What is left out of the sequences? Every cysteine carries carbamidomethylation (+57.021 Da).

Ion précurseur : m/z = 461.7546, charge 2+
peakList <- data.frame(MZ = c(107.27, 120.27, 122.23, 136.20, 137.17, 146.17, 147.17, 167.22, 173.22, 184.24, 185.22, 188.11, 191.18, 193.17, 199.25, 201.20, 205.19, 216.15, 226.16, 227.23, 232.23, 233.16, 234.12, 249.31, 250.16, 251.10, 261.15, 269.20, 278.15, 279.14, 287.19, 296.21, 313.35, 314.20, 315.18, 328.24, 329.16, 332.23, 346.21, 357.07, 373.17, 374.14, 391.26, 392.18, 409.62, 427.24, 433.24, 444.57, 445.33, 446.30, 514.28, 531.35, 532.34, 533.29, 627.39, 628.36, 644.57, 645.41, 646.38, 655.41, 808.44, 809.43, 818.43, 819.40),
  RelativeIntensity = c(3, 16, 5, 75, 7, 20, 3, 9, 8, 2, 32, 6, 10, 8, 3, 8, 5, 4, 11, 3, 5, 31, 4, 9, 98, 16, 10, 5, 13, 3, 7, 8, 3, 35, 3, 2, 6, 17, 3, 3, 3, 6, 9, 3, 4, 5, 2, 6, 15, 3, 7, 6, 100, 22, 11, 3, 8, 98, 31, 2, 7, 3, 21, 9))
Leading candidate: NYLSIFR(+10) - confident, 99%
Calculated monoisotopic mass: 921.4948 Da
Intensity explained: 69%
Bond coverage: 6 of 6
Source protein: Calpain-1 catalytic subunit (CAPN1, P07384)
Location: 619-625
Observed mass: 921.495 Da
Order not fixed by the main ion series: none
Ion assignments: {"185.22": "y1", "332.23": "y2", "445.33": "y3", "532.34": "y4", "645.41": "y5", "808.44": "y6", "278.15": "b2", "391.26": "b3", "167.22": "y1-H2O", "314.20": "y2-H2O", "427.24": "y3-H2O", "514.28": "y4-H2O", "627.39": "y5-H2O", "261.15": "b2-NH3", "373.17": "b3-H2O", "374.14": "b3-NH3", "250.16": "a2", "120.27": "immonium F", "136.20": "immonium Y", "392.18": "b3 M+1", "446.30": "y3 M+1", "533.29": "y4 M+1", "646.38": "y5 M+1", "809.43": "y6 M+1"}

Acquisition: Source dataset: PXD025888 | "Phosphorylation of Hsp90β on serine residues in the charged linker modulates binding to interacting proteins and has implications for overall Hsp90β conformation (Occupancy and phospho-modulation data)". Organism: Homo sapiens. Note that the instrument was Orbitrap Fusion. Fragments were measured at unit resolution, so match them within 0.5 m/z.